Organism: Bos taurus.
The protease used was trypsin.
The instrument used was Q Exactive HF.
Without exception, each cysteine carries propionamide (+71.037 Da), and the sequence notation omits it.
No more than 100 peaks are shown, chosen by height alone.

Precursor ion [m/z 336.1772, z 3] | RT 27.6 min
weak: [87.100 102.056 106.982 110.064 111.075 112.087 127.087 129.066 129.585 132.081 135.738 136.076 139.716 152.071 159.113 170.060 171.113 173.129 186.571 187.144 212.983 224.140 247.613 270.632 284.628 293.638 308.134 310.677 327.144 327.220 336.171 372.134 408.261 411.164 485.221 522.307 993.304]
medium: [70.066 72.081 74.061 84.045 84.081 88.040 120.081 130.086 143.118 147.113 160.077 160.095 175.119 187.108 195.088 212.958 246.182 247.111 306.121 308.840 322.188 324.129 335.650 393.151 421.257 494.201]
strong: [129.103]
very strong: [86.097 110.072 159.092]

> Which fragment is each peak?
mz,ion
175.119,y1 +R
322.188,y2 +F
421.257,y3 +V
522.307,y4 +T
372.134,b3 +HSM[Oxidation]
186.571,b3++
485.221,b4 +L
293.638,b5++ +T
308.134,b3-CH4SO
284.628,b5-H2O++
72.081,immonium V
74.061,immonium T
86.097,immonium L/I
110.072,immonium H
112.087,immonium R-NH3
120.081,immonium F
87.100,immonium L/I iso1
111.075,immonium H iso1

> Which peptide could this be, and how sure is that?
HSM[Oxidation]LTVFR - 90%

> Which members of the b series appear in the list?
b3, b4 and b5.